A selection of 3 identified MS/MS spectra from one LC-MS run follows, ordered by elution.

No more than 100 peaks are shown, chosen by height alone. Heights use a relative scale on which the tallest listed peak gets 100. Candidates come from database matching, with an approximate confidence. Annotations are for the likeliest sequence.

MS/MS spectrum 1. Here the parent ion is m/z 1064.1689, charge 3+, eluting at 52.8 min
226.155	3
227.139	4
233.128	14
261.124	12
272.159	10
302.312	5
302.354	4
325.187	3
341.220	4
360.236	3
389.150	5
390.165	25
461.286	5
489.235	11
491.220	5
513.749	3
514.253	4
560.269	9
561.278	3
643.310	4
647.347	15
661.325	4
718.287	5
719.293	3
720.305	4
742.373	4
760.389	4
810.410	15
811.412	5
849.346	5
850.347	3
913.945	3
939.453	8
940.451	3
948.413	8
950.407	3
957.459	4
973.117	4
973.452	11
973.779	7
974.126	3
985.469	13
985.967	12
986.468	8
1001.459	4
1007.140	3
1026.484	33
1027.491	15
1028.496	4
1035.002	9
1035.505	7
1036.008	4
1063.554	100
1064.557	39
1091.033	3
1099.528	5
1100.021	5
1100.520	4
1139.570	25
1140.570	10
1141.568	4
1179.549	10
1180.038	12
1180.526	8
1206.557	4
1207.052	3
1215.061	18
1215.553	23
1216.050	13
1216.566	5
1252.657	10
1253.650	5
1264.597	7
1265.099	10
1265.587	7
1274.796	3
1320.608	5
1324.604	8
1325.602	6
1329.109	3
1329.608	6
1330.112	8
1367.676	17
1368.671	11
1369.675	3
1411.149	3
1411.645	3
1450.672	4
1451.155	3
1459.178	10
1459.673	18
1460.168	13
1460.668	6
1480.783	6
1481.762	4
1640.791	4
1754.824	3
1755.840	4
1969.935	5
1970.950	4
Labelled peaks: 360.236 (y(3)), 461.286 (y(4)), 647.347 (y(6)), 810.410 (y(7)), 939.453 (y(8)), 1026.484 (y(9)), 513.749 (y(9)²⁺), 1139.570 (y(10)), 1252.657 (y(11)), 1367.676 (y(12)), 1480.783 (y(13)), 1640.791 (y(14)), 1754.824 (y(15)), 1969.935 (y(18)), 985.469 (y(18)²⁺), 1035.002 (y(19)²⁺), 1099.528 (y(20)²⁺), 1179.549 (y(21)²⁺), 1215.061 (y(22)²⁺), 1264.597 (y(23)²⁺), 1329.109 (y(24)²⁺), 1459.178 (y(26)²⁺), 973.117 (y(26)³⁺), 272.159 (b(3)), 661.325 (b(6)), 760.389 (b(7)), 1091.033 (y(20)-NH3²⁺), 1206.557 (y(22)-NH3²⁺), 1320.608 (y(24)-NH3²⁺), 1450.672 (y(26)-NH3²⁺), 643.310 (b(6)-H2O), 742.373 (b(7)-H2O), 973.452 (b(9)-H2O), 233.128 (internal PY-CO), 261.124 (internal PY), 389.150 (internal C(cam)EV), 390.165 (internal PYE), 489.235 (internal PYEV), 560.269 (internal PYEVA), 720.305 (internal PYEVAC(cam)), 514.253 (y(9)²⁺+i), 561.278 (internal PYEVA+i), 811.412 (y(7)+i), 940.451 (y(8)+i), 985.967 (y(18)²⁺+i), 986.468 (y(18)²⁺+2i), 1027.491 (y(9)+i), 1028.496 (y(9)+2i), 1035.505 (y(19)²⁺+i), 1036.008 (y(19)²⁺+2i), 1100.021 (y(20)²⁺+i), 1100.520 (y(20)²⁺+2i), 1140.570 (y(10)+i), 1141.568 (y(10)+2i), 1207.052 (y(22)-NH3²⁺+i), 1215.553 (y(22)²⁺+i), 1216.050 (y(22)²⁺+2i), 1253.650 (y(11)+i), 1265.099 (y(23)²⁺+i), 1329.608 (y(24)²⁺+i), 1330.112 (y(24)²⁺+2i), 1368.671 (y(12)+i), 1369.675 (y(12)+2i), 1459.673 (y(26)²⁺+i), 1460.168 (y(26)²⁺+2i), 1460.668 (y(26)²⁺+3i), 1755.840 (y(15)+i), 1970.950 (y(18)+i)
Candidate: GLTPYEVAC(cam)EVGSANC(cam)IDILSEYGETGKR with an M+2 precursor - 99%

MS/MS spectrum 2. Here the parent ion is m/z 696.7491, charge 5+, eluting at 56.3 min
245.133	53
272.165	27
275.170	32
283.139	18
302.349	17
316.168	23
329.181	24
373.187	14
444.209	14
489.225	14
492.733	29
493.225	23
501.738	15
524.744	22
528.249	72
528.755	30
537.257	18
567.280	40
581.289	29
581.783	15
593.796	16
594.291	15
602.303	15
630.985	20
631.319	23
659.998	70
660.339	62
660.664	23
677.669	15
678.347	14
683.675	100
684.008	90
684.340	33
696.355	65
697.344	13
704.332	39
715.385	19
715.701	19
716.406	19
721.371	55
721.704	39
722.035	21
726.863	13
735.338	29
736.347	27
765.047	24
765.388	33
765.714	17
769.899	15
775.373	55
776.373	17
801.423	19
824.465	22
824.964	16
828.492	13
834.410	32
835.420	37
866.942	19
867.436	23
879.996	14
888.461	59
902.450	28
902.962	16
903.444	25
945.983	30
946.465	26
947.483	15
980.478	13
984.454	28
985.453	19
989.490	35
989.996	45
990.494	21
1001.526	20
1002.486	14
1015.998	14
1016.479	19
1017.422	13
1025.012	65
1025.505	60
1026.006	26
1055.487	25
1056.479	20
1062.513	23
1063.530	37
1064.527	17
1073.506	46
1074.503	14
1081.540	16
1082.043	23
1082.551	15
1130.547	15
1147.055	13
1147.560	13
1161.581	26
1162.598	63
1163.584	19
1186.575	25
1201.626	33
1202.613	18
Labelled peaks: 275.170 (y(3)), 567.280 (y(5)), 704.332 (y(6)), 775.373 (y(7)), 888.461 (y(8)), 1001.526 (y(9)), 1201.626 (y(11)), 769.899 (y(14)²⁺), 866.942 (y(16)²⁺), 902.450 (y(17)²⁺), 945.983 (y(18)²⁺), 630.985 (y(18)³⁺), 989.490 (y(19)²⁺), 659.998 (y(19)³⁺), 1025.012 (y(20)²⁺), 683.675 (y(20)³⁺), 1081.540 (y(21)²⁺), 721.371 (y(21)³⁺), 1147.055 (y(22)²⁺), 765.047 (y(22)³⁺), 272.165 (b(3)), 1002.486 (b(10)), 1073.506 (b(11)), 1186.575 (b(12)), 980.478 (y(19)-H2O²⁺), 1015.998 (y(20)-H2O²⁺), 1016.479 (y(20)-NH3²⁺), 984.454 (b(10)-H2O), 1055.487 (b(11)-H2O), 1130.547 (b(23)-H2O²⁺), 245.133 (internal LM), 316.168 (internal ALM), 631.319 (y(18)³⁺+i), 684.008 (y(20)³⁺+i), 684.340 (y(20)³⁺+2i), 721.704 (y(21)³⁺+i), 722.035 (y(21)³⁺+2i), 765.388 (y(22)³⁺+i), 776.373 (y(7)+i), 867.436 (y(16)²⁺+i), 985.453 (b(10)-H2O+i), 989.996 (y(19)²⁺+i), 990.494 (y(19)²⁺+2i), 1025.505 (y(20)²⁺+i), 1026.006 (y(20)²⁺+2i), 1074.503 (b(11)+i), 1082.043 (y(21)²⁺+i), 1082.551 (y(21)²⁺+2i), 1147.560 (y(22)²⁺+i)
Candidate: LGTNNC(cam)IGATALMLASSAGHTHVAEILAHYEAGK with an M+1 precursor - 99%

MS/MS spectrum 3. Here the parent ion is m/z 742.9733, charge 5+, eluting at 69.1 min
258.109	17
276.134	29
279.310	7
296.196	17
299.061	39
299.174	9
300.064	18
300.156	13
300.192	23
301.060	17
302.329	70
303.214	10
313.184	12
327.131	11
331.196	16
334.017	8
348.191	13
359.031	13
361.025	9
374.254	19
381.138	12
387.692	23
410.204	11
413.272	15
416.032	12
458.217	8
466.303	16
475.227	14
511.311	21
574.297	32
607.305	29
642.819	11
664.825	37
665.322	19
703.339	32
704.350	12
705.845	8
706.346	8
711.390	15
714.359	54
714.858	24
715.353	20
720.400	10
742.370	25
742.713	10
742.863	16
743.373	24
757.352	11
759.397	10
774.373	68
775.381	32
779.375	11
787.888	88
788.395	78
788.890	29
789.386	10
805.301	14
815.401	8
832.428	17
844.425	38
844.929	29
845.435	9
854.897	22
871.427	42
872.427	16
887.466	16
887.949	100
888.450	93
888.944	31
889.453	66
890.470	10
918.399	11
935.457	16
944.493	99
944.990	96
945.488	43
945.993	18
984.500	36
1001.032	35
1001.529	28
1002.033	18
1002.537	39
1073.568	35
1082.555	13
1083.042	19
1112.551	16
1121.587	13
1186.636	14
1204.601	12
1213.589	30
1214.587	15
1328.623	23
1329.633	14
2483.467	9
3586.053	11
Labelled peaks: 303.214 (y(2)), 374.254 (y(3)), 511.311 (y(4)), 711.390 (y(6)), 871.427 (y(7)), 984.500 (y(8)), 1112.551 (y(9)), 1213.589 (y(10)), 607.305 (y(10)²⁺), 1328.623 (y(11)), 664.825 (y(11)²⁺), 714.359 (y(12)²⁺), 787.888 (y(13)²⁺), 844.425 (y(14)²⁺), 887.949 (y(15)²⁺), 944.493 (y(16)²⁺), 1001.032 (y(17)²⁺), 1082.555 (y(18)²⁺), 276.134 (b(2)), 475.227 (b(5)), 574.297 (b(6)), 703.339 (b(7)), 774.373 (b(8)), 887.466 (b(9)), 705.845 (y(12)-NH3²⁺), 779.375 (y(13)-NH3²⁺), 1073.568 (y(18)-H2O²⁺), 757.352 (b(8)-NH3), 258.109 (internal QE), 300.156 (internal AVE), 313.184 (internal ALQ), 348.191 (internal SLF), 665.322 (y(11)²⁺+i), 706.346 (y(12)-NH3²⁺+i), 714.858 (y(12)²⁺+i), 715.353 (y(12)²⁺+2i), 775.381 (b(8)+i), 788.395 (y(13)²⁺+i), 788.890 (y(13)²⁺+2i), 789.386 (y(13)²⁺+3i), 844.929 (y(14)²⁺+i), 845.435 (y(14)²⁺+2i), 872.427 (y(7)+i), 888.450 (y(15)²⁺+i), 944.990 (y(16)²⁺+i), 945.488 (y(16)²⁺+2i), 945.993 (y(16)²⁺+3i), 1001.529 (y(17)²⁺+i), 1002.033 (y(17)²⁺+2i), 1002.537 (y(17)²⁺+3i), 1214.587 (y(10)+i), 1329.633 (y(11)+i)
Candidate: FQGAAVEALQESAENYIISLFVDTQLC(cam)AEHAKR with an M+2 precursor - 90%; or FQGAAVEALQESAEN(deam)YIISLFVDTQLC(cam)AEHAKR with an M+1 precursor - 10%
The 1 Da shift has two readings: isotope or deamidation.

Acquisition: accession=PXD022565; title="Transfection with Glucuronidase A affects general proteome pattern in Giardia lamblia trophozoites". In terms of species, the sample is from Giardia duodenalis assemblage B. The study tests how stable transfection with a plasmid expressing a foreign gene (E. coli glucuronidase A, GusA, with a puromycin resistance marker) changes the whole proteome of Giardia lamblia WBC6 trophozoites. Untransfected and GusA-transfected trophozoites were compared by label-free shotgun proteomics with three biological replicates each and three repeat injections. Conditions of this sample: strain: WBC6; material: trophozoites; genotype: wild type (untransfected); medium: modified TYI-S-33. Digestion was done with trypsin. MS2 spectra: HCD, acquired on Q Exactive HF.